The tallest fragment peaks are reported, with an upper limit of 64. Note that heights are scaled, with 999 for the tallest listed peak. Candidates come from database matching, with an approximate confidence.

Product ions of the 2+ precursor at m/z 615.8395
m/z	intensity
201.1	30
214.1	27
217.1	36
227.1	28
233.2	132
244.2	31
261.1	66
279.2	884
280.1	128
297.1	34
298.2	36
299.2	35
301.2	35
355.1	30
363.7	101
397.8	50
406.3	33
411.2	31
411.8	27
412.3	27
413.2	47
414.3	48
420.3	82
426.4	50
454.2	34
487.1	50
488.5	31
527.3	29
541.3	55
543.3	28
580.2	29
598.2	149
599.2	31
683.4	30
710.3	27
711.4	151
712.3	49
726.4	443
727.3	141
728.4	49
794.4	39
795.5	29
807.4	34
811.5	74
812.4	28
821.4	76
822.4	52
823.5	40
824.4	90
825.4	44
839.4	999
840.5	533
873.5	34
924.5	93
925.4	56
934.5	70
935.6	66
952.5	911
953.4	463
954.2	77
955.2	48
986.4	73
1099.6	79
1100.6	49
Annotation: 839.4: b8; 952.5: b9; 279.2: y2; 840.5: b8 iso1; 953.4: b9 iso1; 726.4: b7; 598.2: b6; 727.3: b7 iso1; 363.7: b7 2+; 924.5: a9; 420.3: b8 2+; 1099.6: b10; 821.4: b8-H2O; 261.1: y2-H2O; 541.3: b5; 426.4: b4; 1100.6: b10 iso1; 297.1: b3; 599.2: b6 iso1; 580.2: b6-H2O
Likeliest peptide: KPAEDGQLIFL (confident)
Mods: none
Share of listed intensity explained: 71%
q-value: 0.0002
Observed mass: 1229.664 Da

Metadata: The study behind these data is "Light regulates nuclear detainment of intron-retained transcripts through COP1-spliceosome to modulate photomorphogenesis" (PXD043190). Species: Arabidopsis thaliana. Sample details: genotype: DCS6 overexpression (YFP tag); treatment: immunoprecipitation bait DCS6 (YFP tag). For digestion, trypsin was used. Instrument: Orbitrap Fusion, HCD. The fragment scans are low resolution (about ±0.5 m/z).